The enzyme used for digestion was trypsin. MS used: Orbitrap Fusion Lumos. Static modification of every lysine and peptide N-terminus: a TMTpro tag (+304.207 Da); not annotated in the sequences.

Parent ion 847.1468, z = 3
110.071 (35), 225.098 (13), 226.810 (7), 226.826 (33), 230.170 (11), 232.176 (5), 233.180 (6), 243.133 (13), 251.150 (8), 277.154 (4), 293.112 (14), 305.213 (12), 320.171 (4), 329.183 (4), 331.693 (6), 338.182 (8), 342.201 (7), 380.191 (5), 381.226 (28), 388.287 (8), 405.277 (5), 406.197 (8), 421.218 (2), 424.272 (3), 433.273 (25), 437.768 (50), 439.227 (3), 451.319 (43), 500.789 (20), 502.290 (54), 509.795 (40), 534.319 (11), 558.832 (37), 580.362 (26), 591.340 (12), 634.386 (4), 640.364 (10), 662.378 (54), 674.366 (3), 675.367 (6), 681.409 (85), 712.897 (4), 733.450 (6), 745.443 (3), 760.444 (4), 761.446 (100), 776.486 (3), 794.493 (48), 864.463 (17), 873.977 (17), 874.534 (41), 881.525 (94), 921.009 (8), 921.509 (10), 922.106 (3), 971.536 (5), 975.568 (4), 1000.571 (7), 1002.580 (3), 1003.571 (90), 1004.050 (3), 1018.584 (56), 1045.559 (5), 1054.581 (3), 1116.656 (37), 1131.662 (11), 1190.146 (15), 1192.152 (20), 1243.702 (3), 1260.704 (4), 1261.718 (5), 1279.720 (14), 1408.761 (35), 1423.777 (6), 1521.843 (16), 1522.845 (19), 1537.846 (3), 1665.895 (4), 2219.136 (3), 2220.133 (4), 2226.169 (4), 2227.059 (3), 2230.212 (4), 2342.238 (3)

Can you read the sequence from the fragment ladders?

The 3+ precursor ion, m/z 847.1468, has neutral mass 2538.419 Da.

The y ions, taken from the C-terminus, build up from water plus a proton (19.018):
y1 451.319: +432.301 = K(+304.21)
y2 580.362: +129.043 = E
y3 681.409: +101.047 = T
y4 794.493: +113.084 = L/I
y5 881.525: +87.032 = S
y6 1018.584: +137.059 = H
y7 1131.662: +113.078 = L/I
y8 1260.704: +129.042 = E
y9 1423.777: +163.073 = Y
y11 1665.895: +242.118 = maybe E + L/I, or N + Q; order not shown
Going from the last y ion to the whole peptide (MH+): 873.53 = a gap (residues unknown)

With a proton (1.007) as the starting point, the b ladder from the N-terminus reads:
b1 433.273: +432.266 = Q with the terminal +304.21
b2 534.319: +101.046 = T
b3 591.340: +57.021 = G
b4 662.378: +71.038 = A
b5 761.446: +99.068 = V
b6 874.534: +113.088 = L/I
b7 1003.571: +129.037 = E
b8 1116.656: +113.085 = L/I
b9 1279.720: +163.064 = Y
b10 1408.761: +129.041 = E
b11 1521.843: +113.082 = L/I

The match is the peptide QTGAVIEIYEIHSITEK. Its calculated mass is 2538.419 Da. The masses do not tell L from I, so that choice is not read from the ladders.

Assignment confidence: very strong, 99%
Identified fragments: 110.071 = Imm-H | 225.098 = internal HS | 243.133 = internal IE | 251.150 = internal IH | 277.154 = internal IY | 293.112 = internal YE | 305.213 = cleaved tag | 320.171 = internal IHS-H2O | 329.183 = internal TGAV | 338.182 = internal IHS | 342.201 = internal VIE | 380.191 = internal EIH | 405.277 = a1 | 406.197 = internal EIY | 433.273 = b1 | 439.227 = internal HSIT | 451.319 = y1 | 500.789 = y6-H2O++ | 509.795 = y6++ | 534.319 = b2 | 580.362 = y2 | 591.340 = b3 | 634.386 = a4 | 662.378 = b4 | 681.409 = y3 | 733.450 = a5 | 761.446 = b5 | 776.486 = y4-H2O | 794.493 = y4 | 864.463 = b13-H2O++ | 874.534 = b6 | 881.525 = y5 | 921.009 = b14-H2O++ | 921.509 = b14-NH3++ | 971.536 = b15-H2O++ | 1000.571 = y6-H2O | 1003.571 = b7 | 1018.584 = y6 | 1045.559 = y16-NH3++ | 1116.656 = b8 | 1131.662 = y7 | 1260.704 = y8 | 1261.718 = b9-H2O | 1279.720 = b9 | 1408.761 = b10 | 1423.777 = y9 | 1521.843 = b11 | 1522.845 = b11 13C | 1665.895 = y11